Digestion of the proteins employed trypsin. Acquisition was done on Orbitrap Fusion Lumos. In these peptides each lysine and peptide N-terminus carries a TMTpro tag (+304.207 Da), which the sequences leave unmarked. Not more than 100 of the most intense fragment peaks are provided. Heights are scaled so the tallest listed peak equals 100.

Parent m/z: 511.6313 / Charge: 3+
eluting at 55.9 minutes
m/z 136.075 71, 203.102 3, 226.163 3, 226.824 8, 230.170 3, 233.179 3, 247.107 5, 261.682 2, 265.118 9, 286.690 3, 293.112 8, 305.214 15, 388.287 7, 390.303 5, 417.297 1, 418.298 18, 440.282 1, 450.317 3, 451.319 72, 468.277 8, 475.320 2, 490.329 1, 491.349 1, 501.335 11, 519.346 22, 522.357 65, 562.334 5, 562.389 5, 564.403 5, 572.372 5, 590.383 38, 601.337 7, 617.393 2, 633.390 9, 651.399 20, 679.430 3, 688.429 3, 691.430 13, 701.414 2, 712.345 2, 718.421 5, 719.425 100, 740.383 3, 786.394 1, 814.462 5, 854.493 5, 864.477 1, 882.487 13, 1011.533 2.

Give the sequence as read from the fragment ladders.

Since the precursor at m/z 511.6313 has charge 3+, its neutral mass is 1531.872 Da.

y series (read from the C-terminus; start 19.018, water plus a proton):
y1 451.319: +432.301 = K(+304.21)
y2 522.357: +71.038 = A
y3 651.399: +129.042 = E
y4 814.462: +163.063 = Y
Gap between the last y ion and the whole peptide (MH+): 718.42 = an unassigned stretch

b ions, from the N-terminus, starting at a proton (1.007):
b1 418.298: +417.291 = L/I with the terminal +304.21
b2 519.346: +101.048 = T
b3 590.383: +71.037 = A
b4 719.425: +129.042 = E
b5 882.487: +163.062 = Y
b6 1011.533: +129.046 = E
From the last b ion to the whole peptide (MH+, less water): 503.34 = tentatively A + K(+304.21), order unknown

The spectrum matches LTAEYEAK, whose calculated mass is 1531.874 Da. The masses do not tell L from I, so that choice is not read from the ladders.

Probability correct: 0.99
Fragment ions: {"immonium Y": 136.075, "y1(2+)": 226.163, "y2(2+)": 261.682, "int EY-CO": 265.118, "int EY": 293.112, "whole tag": 305.214, "a1": 390.303, "b1": 418.298, "y1": 451.319, "a2": 491.349, "b2-H2O": 501.335, "b2": 519.346, "y2": 522.357, "a3": 562.389, "b3-H2O": 572.372, "b3": 590.383, "y3-H2O": 633.390, "y3": 651.399, "a4": 691.430, "b4-H2O": 701.414, "b4": 719.425, "y4": 814.462, "a5": 854.493, "b5-H2O": 864.477, "b5": 882.487, "b6": 1011.533}